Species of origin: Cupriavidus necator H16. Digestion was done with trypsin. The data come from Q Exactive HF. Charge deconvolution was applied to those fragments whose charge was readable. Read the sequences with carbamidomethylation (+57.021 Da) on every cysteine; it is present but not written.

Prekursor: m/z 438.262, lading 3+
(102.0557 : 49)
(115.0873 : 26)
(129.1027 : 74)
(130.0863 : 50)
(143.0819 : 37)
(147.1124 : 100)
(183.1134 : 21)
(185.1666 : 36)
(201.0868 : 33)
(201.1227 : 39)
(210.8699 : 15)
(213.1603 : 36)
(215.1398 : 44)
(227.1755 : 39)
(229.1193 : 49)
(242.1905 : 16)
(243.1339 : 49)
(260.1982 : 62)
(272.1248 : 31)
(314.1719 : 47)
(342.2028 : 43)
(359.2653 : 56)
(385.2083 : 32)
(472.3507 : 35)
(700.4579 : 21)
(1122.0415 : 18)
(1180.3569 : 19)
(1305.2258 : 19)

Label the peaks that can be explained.
  147.1124 y1 +K
  260.1982 y2 +L
  359.2653 y3 +V
  472.3507 y4 +L
  700.4579 y6 +DL
  243.1339 b2 +LE
  314.1719 b3 +A
  385.2083 b4 +A
  129.1027 y1-H2O
  130.0863 y1-NH3
  215.1398 a2
  115.0873 internal-AA-CO
  143.0819 internal-AA
  185.1666 internal-LV-CO
  201.0868 internal-EA
  201.1227 internal-EV-CO
  213.1603 internal-LV
  227.1755 internal-LL
  229.1193 internal-EV
  272.1248 internal-EAA
  342.2028 internal-DLL
  102.0557 imm. E

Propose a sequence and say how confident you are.
LEAAEVDLLVLK
Match confidence: almost certain

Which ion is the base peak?
m/z 147.1124 = y1; the last residue (K), charge 1+.

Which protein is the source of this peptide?
Large ribosomal subunit protein uL15 (rplO, Q0K638), residues 85 to 96.